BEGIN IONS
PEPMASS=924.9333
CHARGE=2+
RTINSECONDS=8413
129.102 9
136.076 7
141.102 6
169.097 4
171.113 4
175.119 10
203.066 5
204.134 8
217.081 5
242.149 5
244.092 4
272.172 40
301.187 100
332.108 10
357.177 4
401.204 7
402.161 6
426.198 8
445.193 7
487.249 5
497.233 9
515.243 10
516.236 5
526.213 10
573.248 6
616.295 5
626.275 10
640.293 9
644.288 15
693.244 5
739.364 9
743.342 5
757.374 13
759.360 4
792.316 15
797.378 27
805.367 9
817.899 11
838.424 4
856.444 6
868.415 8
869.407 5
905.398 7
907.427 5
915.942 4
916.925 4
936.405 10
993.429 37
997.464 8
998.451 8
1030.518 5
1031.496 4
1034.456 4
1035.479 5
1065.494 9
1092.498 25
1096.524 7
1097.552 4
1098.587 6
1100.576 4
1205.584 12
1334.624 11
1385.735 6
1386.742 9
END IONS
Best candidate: no peptide assigned

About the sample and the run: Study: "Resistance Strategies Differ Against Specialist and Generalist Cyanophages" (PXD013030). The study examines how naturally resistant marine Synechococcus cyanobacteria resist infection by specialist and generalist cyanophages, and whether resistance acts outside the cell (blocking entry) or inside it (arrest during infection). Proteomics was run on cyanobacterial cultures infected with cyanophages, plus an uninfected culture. Conditions of this sample: organism: Synechococcus; treatment: cyanophage infection. The digest was prepared with trypsin. For these measurements the instrument was Q Exactive and fragmentation was done by HCD.